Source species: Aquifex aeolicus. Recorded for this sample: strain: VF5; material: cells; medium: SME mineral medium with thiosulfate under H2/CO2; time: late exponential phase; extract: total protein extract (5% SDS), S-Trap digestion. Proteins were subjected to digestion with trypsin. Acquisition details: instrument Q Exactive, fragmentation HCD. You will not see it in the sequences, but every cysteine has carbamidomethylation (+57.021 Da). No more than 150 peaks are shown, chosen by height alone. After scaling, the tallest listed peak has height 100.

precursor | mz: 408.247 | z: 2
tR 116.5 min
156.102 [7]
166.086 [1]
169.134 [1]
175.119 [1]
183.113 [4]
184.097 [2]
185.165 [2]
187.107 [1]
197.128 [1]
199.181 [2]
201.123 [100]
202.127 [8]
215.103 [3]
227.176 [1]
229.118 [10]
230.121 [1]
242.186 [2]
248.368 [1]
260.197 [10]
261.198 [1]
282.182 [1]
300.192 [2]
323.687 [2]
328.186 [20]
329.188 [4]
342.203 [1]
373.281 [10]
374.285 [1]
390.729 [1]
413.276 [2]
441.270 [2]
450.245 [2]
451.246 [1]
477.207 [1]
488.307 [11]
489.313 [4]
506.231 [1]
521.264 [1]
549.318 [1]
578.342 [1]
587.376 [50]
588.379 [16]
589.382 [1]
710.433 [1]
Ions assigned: 260.197 y2, 373.281 y3, 488.307 y4, 587.376 y5, 229.118 b2, 328.186 b3, 242.186 y2-H2O, 201.123 a2, 300.192 a3, 187.107 int. VD-CO, 199.181 int. IL-CO, 215.103 int. VD, 227.176 int. IL, 342.203 int. DIL, 441.270 int. IVDI, 202.127 a2 13C, 230.121 b2 13C, 261.198 y2 13C, 329.188 b3 13C, 374.285 y3 13C, 489.313 y4 13C, 588.379 y5 13C, 589.382 y5 13C2
Peptide matches:
- DIVDILK (confidence 75%)
- DIVDLLK (confidence 25%)
Precursor neutral mass: 814.479 Da